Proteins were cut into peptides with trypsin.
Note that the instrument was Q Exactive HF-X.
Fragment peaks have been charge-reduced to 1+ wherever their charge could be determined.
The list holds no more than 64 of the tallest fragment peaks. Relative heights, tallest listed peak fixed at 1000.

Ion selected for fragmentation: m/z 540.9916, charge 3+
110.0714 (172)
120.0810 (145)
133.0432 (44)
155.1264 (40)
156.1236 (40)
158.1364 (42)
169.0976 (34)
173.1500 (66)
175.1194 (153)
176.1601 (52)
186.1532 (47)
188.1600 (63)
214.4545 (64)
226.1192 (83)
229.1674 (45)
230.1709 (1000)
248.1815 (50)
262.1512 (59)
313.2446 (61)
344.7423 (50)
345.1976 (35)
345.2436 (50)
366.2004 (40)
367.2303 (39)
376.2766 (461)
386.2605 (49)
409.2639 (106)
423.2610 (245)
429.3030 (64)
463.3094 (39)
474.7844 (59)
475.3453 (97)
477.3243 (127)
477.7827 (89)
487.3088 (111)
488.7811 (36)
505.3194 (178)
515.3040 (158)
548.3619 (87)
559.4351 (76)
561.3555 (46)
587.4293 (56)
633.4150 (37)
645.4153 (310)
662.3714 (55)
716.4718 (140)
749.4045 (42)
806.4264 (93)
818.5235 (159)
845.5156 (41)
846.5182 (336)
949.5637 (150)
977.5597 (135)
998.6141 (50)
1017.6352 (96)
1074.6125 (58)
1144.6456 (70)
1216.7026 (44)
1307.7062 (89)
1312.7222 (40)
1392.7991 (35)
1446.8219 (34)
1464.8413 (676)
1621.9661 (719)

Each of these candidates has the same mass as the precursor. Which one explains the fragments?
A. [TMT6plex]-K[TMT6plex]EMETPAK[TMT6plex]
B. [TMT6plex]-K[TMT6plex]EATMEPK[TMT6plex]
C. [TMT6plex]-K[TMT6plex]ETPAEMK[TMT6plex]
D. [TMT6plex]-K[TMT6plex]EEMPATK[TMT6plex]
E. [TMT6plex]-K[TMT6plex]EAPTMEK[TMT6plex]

The answer is D, [TMT6plex]-K[TMT6plex]EEMPATK[TMT6plex]. How many b and y ions does each candidate match? 5 for A, 3 for B, 4 for C, 10 for D and 4 for E.

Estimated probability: 99%
Matched peaks: whole tag = 230.1709; y1 = 376.2766; y4 = 645.4153; b3++ = 423.2610; b2 = 716.4718; y2 = 477.3243; y3 = 548.3619; a1 = 559.4351; b6 = 1144.6456; b1 = 587.4293; b3 = 845.5156; b4++ = 488.7811